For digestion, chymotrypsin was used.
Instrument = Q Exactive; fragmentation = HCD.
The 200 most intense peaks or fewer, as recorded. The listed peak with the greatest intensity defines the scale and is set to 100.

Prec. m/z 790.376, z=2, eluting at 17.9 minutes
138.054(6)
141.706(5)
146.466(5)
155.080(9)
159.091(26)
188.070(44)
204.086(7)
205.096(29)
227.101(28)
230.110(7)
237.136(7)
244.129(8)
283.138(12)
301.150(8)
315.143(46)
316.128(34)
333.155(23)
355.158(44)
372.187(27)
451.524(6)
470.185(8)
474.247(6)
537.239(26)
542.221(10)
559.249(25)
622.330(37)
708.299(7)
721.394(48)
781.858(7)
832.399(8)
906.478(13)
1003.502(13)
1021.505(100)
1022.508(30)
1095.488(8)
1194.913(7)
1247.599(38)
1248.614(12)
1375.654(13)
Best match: ATQAIHVGQDPEQW (high)
PTMs: none
Formula: C69H102N20O23
Cleavages seen: 9 of 13
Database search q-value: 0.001
Observed mass: 1578.737 Da
Residues the ladder does not order: A1-Q3, G8-Q9, P11-E12
Explained peaks: 205.096 (y1), 333.155 (y2), 559.249 (y4), 1095.488 (y9), 301.150 (b3), 372.187 (b4), 622.330 (b6), 721.394 (b7), 906.478 (b9), 1021.505 (b10), 1247.599 (b12), 1375.654 (b13), 315.143 (y2-H2O), 316.128 (y2-NH3), 542.221 (y4-NH3), 155.080 (b2-H2O), 283.138 (b3-H2O), 355.158 (b4-NH3), 1003.502 (b10-H2O), 781.858 (precursor-NH3++), 227.101 (PE internal), 237.136 (HV internal), 470.185 (QDPE internal), 159.091 (W immonium), 1022.508 (b10 13C)